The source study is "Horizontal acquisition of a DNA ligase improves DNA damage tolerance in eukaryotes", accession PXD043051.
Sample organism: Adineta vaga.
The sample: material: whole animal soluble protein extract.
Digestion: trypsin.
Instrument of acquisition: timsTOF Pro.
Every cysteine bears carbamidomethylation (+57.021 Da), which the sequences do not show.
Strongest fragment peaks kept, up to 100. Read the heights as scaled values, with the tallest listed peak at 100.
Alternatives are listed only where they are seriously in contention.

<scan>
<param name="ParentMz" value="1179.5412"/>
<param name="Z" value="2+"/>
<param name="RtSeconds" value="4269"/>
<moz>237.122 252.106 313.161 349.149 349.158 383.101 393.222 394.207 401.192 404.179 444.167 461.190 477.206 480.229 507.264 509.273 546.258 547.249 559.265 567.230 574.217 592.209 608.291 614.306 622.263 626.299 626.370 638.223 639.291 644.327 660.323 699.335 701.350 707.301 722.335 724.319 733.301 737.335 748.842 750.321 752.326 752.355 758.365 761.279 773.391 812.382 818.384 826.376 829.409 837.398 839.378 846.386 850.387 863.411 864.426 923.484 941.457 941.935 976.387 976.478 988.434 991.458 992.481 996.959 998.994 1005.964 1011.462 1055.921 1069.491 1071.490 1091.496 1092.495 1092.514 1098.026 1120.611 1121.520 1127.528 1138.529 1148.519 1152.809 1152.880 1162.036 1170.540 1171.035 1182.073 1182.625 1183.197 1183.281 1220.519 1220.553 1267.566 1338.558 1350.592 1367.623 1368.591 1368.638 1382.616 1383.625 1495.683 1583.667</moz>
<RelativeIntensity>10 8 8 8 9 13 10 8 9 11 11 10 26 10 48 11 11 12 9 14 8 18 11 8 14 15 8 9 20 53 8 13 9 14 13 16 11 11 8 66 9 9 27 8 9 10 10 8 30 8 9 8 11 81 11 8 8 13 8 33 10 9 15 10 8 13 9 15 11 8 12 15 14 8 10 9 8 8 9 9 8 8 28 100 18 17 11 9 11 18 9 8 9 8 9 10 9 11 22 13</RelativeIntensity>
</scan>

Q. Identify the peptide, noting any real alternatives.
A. YGQQCLIQFEDFANHNAFR
Conf.: 99%

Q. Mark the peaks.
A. parent-NH3^2 = 1171.035, b7 = 863.411, b6 = 750.321, y5 = 644.327, y4 = 507.264, y8 = 976.478, y7 = 829.409, parent-H2O^2 = 1170.540, y6 = 758.365, b4 = 477.206, y12 = 1495.683, y10 = 1220.553, b18^2 = 1092.495, b13-NH3 = 1583.667, y9 = 1091.496, y9^2 = 546.258, y17^2 = 1069.491, b6-NH3 = 733.301, b11 isotope = 1383.625, y3 = 393.222, y7-NH3 = 812.382, y16-NH3^2 = 996.959, b10 = 1267.566, y11-NH3 = 1350.592, b8 = 991.458, b9-NH3 = 1121.520, b11 = 1382.616, b9 = 1138.529, y11 = 1367.623, y15^2 = 941.457, y18^2 = 1098.026, b7-NH3 = 846.386, b3 = 349.149